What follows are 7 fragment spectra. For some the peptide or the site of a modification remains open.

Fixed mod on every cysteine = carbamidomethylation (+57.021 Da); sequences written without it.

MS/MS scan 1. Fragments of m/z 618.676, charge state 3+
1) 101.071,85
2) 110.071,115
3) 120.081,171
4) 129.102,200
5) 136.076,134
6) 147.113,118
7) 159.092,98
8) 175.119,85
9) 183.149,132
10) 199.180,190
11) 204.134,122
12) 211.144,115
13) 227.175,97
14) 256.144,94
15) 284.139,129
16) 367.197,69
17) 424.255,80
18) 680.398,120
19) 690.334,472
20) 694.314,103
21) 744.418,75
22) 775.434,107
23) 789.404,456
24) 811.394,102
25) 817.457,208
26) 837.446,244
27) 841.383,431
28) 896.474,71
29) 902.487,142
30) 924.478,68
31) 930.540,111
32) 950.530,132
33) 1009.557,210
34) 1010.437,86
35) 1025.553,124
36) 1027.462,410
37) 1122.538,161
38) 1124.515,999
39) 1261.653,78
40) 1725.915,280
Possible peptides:
#1 KPDDNLQILHSILYGK (very high)
Chemical formula: C84H136N22O25
Residues the ladder does not order: P2-Q7
Explained peaks: [(147.113, "y1+"), (204.134, "y2+"), (367.197, "y3+"), (680.398, "y6+"), (817.457, "y7+"), (930.540, "y8+"), (1725.915, "y15+"), (811.394, "b7+"), (924.478, "b8+"), (1261.653, "b11+"), (744.418, "b13++"), (129.102, "y1-H2O+"), (101.071, "Q immonium"), (110.071, "H immonium"), (136.076, "Y immonium")]

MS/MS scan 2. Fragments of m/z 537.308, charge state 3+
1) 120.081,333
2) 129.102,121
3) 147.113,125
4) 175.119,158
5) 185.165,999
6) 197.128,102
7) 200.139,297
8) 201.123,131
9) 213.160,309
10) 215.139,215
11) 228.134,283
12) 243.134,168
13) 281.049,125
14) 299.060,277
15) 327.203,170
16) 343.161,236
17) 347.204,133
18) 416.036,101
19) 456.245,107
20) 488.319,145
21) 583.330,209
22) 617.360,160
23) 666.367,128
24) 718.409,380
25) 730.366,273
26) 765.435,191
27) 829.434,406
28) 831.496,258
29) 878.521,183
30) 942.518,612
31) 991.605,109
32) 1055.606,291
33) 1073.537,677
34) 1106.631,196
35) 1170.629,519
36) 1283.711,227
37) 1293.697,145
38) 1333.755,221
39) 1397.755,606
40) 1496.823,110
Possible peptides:
#1 LVNLDILVM(+15.99)HVATR (very high)
Chemical formula: C71H124N20O20S
Residues the ladder does not order: H10-V11, A12-T13
Explained peaks: [(175.119, "y1+"), (347.204, "y3+"), (583.330, "y5+"), (730.366, "y6+"), (829.434, "y7+"), (942.518, "y8+"), (1055.606, "y9+"), (1170.629, "y10+"), (1283.711, "y11+"), (1397.755, "y12+"), (1496.823, "y13+"), (213.160, "b2+"), (327.203, "b3+"), (666.367, "y6-CH4SO+"), (765.435, "y7-CH4SO+"), (878.521, "y8-CH4SO+"), (991.605, "y9-CH4SO+"), (1106.631, "y10-CH4SO+"), (1333.755, "y12-CH4SO+"), (185.165, "a2+"), (200.139, "int. NL-CO"), (228.134, "int. NL"), (343.161, "int. NLD"), (456.245, "int. NLDI")]

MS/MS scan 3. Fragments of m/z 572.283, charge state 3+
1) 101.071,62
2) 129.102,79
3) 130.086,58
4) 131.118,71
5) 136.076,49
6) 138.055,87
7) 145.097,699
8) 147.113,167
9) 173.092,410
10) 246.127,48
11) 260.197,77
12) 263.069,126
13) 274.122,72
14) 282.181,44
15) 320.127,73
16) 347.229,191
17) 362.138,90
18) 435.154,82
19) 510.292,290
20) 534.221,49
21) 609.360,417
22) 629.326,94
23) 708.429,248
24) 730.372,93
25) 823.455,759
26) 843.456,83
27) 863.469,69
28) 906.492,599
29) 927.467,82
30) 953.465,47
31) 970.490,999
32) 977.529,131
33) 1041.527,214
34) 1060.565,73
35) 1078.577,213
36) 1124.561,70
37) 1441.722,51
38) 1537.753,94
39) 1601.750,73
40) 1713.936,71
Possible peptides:
#1 LCIYHTPM(+15.99)IM(+15.99)YIK (high)
Chemical formula: C78H123N17O20S3
Residues the ladder does not order: I3-T6, P7-Y11
Explained peaks: [(147.113, "y1+"), (260.197, "y2+"), (927.467, "y7+"), (1441.722, "y11+"), (1601.750, "y12+"), (274.122, "b2+"), (129.102, "y1-H2O+"), (130.086, "y1-NH3+"), (863.469, "y7-CH4SO+"), (1537.753, "y12-CH4SO+"), (246.127, "a2+"), (136.076, "Y immonium")]

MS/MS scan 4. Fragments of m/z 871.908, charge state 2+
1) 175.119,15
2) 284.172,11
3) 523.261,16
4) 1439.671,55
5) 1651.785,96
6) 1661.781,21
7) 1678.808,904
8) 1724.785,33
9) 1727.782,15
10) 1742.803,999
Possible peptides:
#1 M(+15.99)RPIFCGNVEYNAR (low)
Explained peaks: [(175.119, "y1+"), (523.261, "y4+"), (1439.671, "y12+"), (1742.803, "precursor+")]

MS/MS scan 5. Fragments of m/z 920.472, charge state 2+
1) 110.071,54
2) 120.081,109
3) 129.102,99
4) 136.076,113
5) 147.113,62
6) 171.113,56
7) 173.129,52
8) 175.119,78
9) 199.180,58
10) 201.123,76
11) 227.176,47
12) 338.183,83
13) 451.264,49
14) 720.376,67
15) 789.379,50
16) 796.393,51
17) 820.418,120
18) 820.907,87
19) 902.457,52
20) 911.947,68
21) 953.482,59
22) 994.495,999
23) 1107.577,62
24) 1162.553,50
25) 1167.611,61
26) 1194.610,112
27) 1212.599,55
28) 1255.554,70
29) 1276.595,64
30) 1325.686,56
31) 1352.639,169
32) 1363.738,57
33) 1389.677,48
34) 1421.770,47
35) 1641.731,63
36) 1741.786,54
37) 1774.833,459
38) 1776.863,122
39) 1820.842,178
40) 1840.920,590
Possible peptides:
#1 TVHLLM(+15.99)YLFTNTNTR (high)
Chemical formula: C82H130N22O24S
Residues the ladder does not order: T1-V2, M6-T14
Explained peaks: [(175.119, "y1+"), (1276.595, "y10+"), (1389.677, "y11+"), (820.418, "y13++"), (201.123, "b2+"), (338.183, "b3+"), (451.264, "b4+"), (1212.599, "y10-CH4SO+"), (1325.686, "y11-CH4SO+"), (173.129, "a2+"), (110.071, "H immonium"), (120.081, "F immonium"), (136.076, "Y immonium")]

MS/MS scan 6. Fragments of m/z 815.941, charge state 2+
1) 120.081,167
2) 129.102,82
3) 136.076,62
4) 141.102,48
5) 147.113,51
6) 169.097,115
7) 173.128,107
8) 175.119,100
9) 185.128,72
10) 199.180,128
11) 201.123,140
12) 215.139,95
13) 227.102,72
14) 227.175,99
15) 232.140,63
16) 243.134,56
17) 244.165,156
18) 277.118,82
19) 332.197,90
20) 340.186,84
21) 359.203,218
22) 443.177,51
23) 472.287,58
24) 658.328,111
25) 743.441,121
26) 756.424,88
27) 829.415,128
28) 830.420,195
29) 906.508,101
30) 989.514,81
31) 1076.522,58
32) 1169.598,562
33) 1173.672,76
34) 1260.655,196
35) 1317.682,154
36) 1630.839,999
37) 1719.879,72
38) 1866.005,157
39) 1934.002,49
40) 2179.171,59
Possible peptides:
#1 SLLGPEQYGTIIPSR (very high)
Chemical formula: C73H119N19O23
Source protein: Zinc-finger homeodomain protein 4-like (LOC104214767, A0A1U7V8S6)
Residues the ladder does not order: S1-L2, P5-Q7, G9-I11, P13-S14
Explained peaks: [(175.119, "y1+"), (359.203, "y3+"), (472.287, "y4+"), (743.441, "y7+"), (906.508, "y8+"), (1260.655, "y11+"), (1317.682, "y12+"), (201.123, "b2+"), (173.128, "a2+"), (136.076, "Y immonium")]

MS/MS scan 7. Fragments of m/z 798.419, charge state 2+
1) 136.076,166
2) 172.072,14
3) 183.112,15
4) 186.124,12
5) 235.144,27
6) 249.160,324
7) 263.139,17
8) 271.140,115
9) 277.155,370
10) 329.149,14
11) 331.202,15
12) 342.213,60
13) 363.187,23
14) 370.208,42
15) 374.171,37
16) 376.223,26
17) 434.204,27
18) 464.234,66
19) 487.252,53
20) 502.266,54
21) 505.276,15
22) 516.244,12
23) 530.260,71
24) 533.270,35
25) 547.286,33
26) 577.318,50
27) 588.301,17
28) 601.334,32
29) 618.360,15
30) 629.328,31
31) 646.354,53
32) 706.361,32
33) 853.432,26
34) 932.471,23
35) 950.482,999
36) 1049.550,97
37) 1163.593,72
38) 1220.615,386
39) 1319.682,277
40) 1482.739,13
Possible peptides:
#1 IYVGNVPFEITSEK (very high)
Chemical formula: C74H114N16O23
Residues the ladder does not order: S12-K14
Explained peaks: [(363.187, "y3+"), (464.234, "y4+"), (577.318, "y5+"), (706.361, "y6+"), (853.432, "y7+"), (950.482, "y8+"), (1049.550, "y9+"), (1163.593, "y10+"), (1220.615, "y11+"), (1319.682, "y12+"), (1482.739, "y13+"), (277.155, "b2+"), (376.223, "b3+"), (547.286, "b5+"), (646.354, "b6+"), (932.471, "y8-H2O+"), (530.260, "b5-NH3+"), (629.328, "b6-NH3+"), (249.160, "a2+"), (618.360, "a6+"), (172.072, "int. GN"), (235.144, "int. YV-CO"), (263.139, "int. YV"), (271.140, "int. VGN"), (370.208, "int. VGNV"), (374.171, "int. PFE"), (434.204, "int. YVGN"), (487.252, "int. PFEI"), (588.301, "int. PFEIT"), (136.076, "Y immonium")]

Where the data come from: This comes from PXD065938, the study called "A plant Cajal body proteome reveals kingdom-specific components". Origin (species): Nicotiana benthamiana. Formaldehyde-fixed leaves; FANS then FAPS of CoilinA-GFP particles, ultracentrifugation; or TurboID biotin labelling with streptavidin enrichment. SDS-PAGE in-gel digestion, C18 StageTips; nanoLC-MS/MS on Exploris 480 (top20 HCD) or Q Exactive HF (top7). For digestion, trypsin was used. Peaks come from MaxQuant's processed lists, in which most multiply charged fragments are given as 1+.